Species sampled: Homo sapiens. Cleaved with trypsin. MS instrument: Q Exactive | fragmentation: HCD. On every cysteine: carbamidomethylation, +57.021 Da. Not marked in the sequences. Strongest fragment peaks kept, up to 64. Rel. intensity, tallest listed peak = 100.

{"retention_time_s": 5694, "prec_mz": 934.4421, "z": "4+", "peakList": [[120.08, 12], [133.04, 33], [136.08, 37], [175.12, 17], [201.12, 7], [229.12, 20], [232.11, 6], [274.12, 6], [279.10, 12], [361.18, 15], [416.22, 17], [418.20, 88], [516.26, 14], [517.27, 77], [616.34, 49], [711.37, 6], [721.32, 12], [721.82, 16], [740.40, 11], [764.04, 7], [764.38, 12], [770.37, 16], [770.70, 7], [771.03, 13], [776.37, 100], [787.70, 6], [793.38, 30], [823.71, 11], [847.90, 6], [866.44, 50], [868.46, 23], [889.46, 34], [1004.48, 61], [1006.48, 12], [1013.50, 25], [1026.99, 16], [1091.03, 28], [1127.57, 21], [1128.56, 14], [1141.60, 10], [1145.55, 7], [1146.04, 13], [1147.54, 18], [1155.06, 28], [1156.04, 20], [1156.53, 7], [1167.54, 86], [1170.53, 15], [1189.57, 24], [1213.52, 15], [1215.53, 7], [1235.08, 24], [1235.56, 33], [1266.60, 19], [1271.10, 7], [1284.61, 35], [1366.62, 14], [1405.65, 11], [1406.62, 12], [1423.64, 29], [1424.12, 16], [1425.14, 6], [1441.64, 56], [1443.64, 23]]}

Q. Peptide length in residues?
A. The peptide is 32 residues long.

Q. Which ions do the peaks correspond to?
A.
- immonium F, 120.08
- immonium C(cam), 133.04
- immonium Y, 136.08
- y1, 175.12
- a2, 201.12
- b2, 229.12
- internal LC, 274.12
- internal YD, 279.10
- y3, 361.18
- y4, 418.20
- y5, 517.27
- y6, 616.34
- b13^2+, 721.32
- b13^2+ isotope, 721.82
- b20^3+, 770.37
- y7, 776.37
- b21^3+, 823.71
- b15^2+, 847.90
- y8, 889.46
- y9, 1004.48
- b19^2+, 1091.03
- b20-H2O^2+, 1146.04
- y19^2+, 1147.54
- b20^2+, 1155.06
- y10, 1167.54
- b11, 1213.52
- b21^2+, 1235.08
- y11, 1266.60
- b22^2+, 1284.61
- b24^2+, 1423.64
- b13, 1441.64

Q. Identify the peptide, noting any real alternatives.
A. LDGPFAVCHDTLDPRPFLEQCVYDLCVVGGER (confidence 99%)

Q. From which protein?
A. IgGFc-binding protein (FCGBP, Q9Y6R7), residues 680 to 711.

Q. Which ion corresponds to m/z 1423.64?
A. m/z 1423.64 corresponds to b24^2+, i.e. the first 24 residues (LDGPFAVCHDTLDPRPFLEQCVYD), charge 2+.